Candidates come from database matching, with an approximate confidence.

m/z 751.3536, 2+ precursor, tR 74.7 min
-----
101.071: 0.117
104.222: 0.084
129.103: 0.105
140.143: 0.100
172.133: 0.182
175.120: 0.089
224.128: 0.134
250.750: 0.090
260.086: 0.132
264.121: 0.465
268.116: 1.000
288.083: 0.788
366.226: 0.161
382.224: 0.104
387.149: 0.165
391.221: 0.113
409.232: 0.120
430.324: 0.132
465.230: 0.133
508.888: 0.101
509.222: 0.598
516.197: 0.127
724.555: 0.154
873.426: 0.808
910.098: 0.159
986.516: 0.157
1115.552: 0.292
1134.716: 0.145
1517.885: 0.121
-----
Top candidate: [Carbamidomethyl]-DDVELPETLEER
Confidence: unlikely
Not ruled out: DD[Carbamidomethyl]VELPETLEER (unlikely); D[Carbamidomethyl]DVELPETLEER (unlikely)
The doubt is over which residue is modified.
Identified fragments for the first candidate:
-----
101.071: 0.117 "n/a"
104.222: 0.084 "n/a"
129.103: 0.105 "n/a"
140.143: 0.100 "n/a"
172.133: 0.182 "n/a"
175.120: 0.089 "y1"
224.128: 0.134 "n/a"
250.750: 0.090 "n/a"
260.086: 0.132 "a2"
264.121: 0.465 "n/a"
268.116: 1.000 "n/a"
288.083: 0.788 "b2"
366.226: 0.161 "n/a"
382.224: 0.104 "n/a"
387.149: 0.165 "b3"
391.221: 0.113 "n/a"
409.232: 0.120 "n/a"
430.324: 0.132 "n/a"
465.230: 0.133 "n/a"
508.888: 0.101 "n/a"
509.222: 0.598 "n/a"
516.197: 0.127 "b4"
724.555: 0.154 "n/a"
873.426: 0.808 "y7"
910.098: 0.159 "n/a"
986.516: 0.157 "y8"
1115.552: 0.292 "y9"
1134.716: 0.145 "n/a"
1517.885: 0.121 "n/a"
-----

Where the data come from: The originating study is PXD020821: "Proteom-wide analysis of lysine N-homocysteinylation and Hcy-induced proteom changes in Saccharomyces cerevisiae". The protein sample was treated with trypsin for digestion. Spectra from Q Exactive.